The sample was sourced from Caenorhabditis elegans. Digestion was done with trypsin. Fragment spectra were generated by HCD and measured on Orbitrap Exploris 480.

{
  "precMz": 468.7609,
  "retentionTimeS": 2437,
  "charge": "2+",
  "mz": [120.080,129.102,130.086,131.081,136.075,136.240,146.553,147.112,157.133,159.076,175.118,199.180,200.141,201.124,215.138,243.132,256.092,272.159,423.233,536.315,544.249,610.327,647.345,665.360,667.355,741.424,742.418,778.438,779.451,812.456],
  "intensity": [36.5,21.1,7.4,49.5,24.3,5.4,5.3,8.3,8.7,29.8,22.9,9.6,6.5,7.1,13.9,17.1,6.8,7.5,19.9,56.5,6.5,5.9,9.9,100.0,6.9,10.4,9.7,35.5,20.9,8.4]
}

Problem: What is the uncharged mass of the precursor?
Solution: A neutral mass of 935.507 Da follows from (m/z − 1.00728) × 2.

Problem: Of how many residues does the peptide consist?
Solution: Its length is 8 residues.

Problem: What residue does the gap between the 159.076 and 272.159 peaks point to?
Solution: A difference of 113.083 is observed; it matches leucine or isoleucine (L/I), residue mass 113.084.

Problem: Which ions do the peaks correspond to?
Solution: y1 +R at 175.118, y3 +FT at 423.233, y4 +L at 536.315, y5 +E at 665.360, y6 +I at 778.438, b2 +SA at 159.076, b3 +I at 272.159, y5-H2O at 647.345, a2 at 131.081, internal-IE-CO at 215.138, internal-IE at 243.132, imm. F at 120.080

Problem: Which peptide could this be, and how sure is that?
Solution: {"SAIELFTR": 0.99}